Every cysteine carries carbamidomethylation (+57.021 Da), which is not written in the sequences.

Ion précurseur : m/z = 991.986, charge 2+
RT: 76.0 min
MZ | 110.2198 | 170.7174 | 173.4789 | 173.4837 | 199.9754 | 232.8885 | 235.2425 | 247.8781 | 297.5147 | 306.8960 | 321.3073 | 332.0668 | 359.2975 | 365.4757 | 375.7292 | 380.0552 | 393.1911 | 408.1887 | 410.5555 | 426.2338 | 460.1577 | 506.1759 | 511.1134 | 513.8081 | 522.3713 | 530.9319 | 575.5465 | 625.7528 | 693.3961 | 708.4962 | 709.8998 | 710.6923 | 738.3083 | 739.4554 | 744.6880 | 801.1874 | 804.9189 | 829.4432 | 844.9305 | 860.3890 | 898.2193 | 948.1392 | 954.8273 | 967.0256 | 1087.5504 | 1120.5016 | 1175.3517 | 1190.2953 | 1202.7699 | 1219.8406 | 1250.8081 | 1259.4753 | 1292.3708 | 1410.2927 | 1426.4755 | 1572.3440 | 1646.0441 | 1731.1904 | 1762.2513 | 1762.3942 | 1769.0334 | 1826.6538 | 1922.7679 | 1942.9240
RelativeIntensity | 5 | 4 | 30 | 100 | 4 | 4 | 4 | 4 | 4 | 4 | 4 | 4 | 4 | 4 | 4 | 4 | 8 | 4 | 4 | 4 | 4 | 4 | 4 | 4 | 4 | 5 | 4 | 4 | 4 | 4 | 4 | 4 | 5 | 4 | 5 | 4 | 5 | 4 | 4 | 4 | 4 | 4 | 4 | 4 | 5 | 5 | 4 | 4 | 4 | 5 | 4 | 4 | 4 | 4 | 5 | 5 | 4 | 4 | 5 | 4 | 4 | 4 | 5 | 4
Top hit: (-17.03)-QAPQSLVRPGIDTEDSMR - 60%
Neutral mass: 1981.957 Da
Fragment assignments: y3 393.19; b4 408.19; y6 738.31; y10 1120.50

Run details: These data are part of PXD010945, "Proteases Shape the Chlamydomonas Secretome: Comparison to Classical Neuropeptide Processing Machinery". Taxonomy: Chlamydomonas reinhardtii. Protease for the digest: trypsin. Acquired on Orbitrap Fusion with HCD.